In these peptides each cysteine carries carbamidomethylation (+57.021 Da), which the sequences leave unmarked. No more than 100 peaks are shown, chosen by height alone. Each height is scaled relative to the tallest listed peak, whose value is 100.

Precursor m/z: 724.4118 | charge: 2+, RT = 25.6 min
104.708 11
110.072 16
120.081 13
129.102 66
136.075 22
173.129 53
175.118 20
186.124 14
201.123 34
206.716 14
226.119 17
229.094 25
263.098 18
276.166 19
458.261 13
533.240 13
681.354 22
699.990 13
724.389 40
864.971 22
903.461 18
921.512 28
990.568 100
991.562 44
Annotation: y1+ 175.118 | y2+ 276.166 | y5+ 681.354 | y8+ 990.568 | b4+ 458.261 | imm Y 136.075 | y8+ M+1 991.562
Likeliest peptide: KSEIPVIYIETR (90%)
Chemical formula: C66H110N16O20 | Precursor error: +0.6 ppm | Intensity explained: 37% | Cleavages seen: 4 of 11 | Protein match: Ribosomal protein eL8/eL30/eS12/Gadd45 domain-containing protein (H312_00590, A0A059F4B9) | Taxon: Anncaliia algerae | Order not shown by the fragments: K1-I4, P5-I7, Y8-E10

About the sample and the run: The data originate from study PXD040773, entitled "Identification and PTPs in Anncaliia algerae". The material is from Anncaliia algerae. Conditions of this sample: material: purified polar tubes from germinated spores; extract: total extract: 2.5% SDS with 100 mM DTT. Enzyme: trypsin. Tandem mass spectra were obtained on Q Exactive HF by means of HCD fragmentation.